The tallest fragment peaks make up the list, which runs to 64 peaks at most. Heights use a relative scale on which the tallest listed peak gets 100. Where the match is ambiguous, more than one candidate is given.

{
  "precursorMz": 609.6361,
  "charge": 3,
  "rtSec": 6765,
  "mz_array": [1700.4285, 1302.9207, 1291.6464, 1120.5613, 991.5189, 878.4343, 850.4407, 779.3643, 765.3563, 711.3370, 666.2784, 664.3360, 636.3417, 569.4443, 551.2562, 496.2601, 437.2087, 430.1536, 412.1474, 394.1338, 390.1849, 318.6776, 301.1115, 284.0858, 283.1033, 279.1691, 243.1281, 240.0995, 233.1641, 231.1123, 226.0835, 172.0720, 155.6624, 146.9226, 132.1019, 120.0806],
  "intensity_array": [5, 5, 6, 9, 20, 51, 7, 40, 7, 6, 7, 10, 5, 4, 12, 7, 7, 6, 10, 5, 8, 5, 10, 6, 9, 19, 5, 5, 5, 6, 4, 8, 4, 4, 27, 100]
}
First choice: LGEHNIDVLEGNEQFI
Assignment confidence: very strong, 99%
Chemical formula: C80H123N21O28; Calculated monoisotopic mass: 1825.8846 Da; Mass error: +1.0 ppm; Matched intensity: 78%; Bond coverage: 9 of 15; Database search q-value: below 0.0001; Neutral mass: 1825.886 Da; Peptide ends: one end was not made by the enzyme; Residues the ladder does not order: L1-H4, G11-Q14
What each peak is: 132.1019 y1, 279.1691 y2, 437.2087 b4, 551.2562 b5, 664.3360 b6, 779.3643 b7, 390.1849 b7++, 878.4343 b8, 991.5189 b9, 496.2601 b9++, 1120.5613 b10, 636.3417 a6, 850.4407 a8, 172.0720 internal-GN, 283.1033 internal-EGN-H2O, 301.1115 internal-EGN, 430.1536 internal-EGNE, 120.0806 F immonium

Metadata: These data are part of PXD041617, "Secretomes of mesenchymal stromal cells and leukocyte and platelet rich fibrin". Sample species: Homo sapiens. Recorded for this sample: material: L-PRF conditioned medium; extract: conditioned medium, 3 kDa ultrafiltration. Peptides were generated by digestion with trypsin. Instrument: LTQ Orbitrap Elite (fragmentation by HCD).